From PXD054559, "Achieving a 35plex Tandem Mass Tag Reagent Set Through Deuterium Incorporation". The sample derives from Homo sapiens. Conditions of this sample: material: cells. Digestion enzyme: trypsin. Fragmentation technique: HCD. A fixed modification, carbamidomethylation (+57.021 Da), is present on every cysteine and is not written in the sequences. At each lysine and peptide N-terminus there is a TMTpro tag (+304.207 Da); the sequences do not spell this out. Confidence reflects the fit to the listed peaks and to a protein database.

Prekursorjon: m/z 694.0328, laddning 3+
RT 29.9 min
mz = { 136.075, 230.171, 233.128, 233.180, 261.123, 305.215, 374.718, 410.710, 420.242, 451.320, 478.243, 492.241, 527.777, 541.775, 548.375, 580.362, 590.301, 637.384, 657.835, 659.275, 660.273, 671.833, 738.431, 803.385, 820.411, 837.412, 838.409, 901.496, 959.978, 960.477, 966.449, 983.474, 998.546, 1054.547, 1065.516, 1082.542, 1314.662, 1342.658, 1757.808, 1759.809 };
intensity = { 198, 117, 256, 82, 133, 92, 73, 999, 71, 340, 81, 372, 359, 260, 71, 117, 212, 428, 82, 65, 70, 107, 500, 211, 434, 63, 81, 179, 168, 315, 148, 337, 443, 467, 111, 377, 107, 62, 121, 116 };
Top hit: DREDYVPYTGEK
Estimated confidence: near certain
Modifications: only the fixed ones | Formula: C80[13C]14H144N18[15N]4O30 | Monoisotopic mass: 2079.0770 Da | Mass error: -0.2 ppm | Share of listed intensity explained: 79% | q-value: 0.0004 | Source protein: Tropomodulin-3 (TMOD3, Q9NYL9) | Protein's organism: Homo sapiens
Matched peaks:
m/z 451.320: y1
m/z 580.362: y2
m/z 637.384: y3
m/z 738.431: y4
m/z 901.496: y5
m/z 998.546: y6
m/z 420.242: b1
m/z 820.411: b4
m/z 410.710: b4++
m/z 983.474: b5
m/z 492.241: b5++
m/z 1082.542: b6
m/z 541.775: b6++
m/z 590.301: b7++
m/z 1342.658: b8
m/z 671.833: b8++
m/z 803.385: b4-NH3
m/z 966.449: b5-NH3
m/z 1065.516: b6-NH3
m/z 1054.547: a6
m/z 1314.662: a8
m/z 233.128: int(PY-CO)
m/z 261.123: int(PY)
m/z 136.075: Imm-Y
m/z 305.215: cleaved tag